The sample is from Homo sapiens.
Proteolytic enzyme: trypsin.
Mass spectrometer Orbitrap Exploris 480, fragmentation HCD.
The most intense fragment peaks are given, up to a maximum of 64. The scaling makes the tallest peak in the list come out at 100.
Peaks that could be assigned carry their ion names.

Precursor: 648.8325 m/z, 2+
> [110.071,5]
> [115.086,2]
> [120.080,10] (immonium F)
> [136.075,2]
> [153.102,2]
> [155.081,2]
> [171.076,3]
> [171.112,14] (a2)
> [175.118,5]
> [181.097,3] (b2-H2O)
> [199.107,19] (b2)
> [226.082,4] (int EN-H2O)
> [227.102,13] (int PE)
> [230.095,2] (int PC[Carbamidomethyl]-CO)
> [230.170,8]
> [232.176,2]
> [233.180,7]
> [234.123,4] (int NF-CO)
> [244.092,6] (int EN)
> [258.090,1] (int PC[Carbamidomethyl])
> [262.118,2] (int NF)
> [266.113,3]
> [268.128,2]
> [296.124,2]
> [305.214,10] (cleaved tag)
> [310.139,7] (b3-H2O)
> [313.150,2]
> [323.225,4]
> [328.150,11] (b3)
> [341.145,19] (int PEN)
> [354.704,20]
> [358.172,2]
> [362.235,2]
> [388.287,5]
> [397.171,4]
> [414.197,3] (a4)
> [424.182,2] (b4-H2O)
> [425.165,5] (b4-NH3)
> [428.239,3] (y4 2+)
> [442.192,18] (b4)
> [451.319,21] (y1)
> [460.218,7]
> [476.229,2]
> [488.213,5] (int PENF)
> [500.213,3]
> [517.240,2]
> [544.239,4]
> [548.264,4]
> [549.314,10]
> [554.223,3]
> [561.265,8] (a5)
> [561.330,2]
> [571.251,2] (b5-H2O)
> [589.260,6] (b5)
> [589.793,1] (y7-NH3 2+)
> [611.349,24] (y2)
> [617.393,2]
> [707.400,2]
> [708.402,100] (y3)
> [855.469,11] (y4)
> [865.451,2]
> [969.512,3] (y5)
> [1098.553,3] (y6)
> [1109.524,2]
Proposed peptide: TPENFPC[Carbamidomethyl]K[TMTpro] (high, 99%)
Modified residues: carbamidomethylation on C7 and a TMTpro tag on K8
Calculated mass: 1295.6505 Da
Explained intensity: 73%
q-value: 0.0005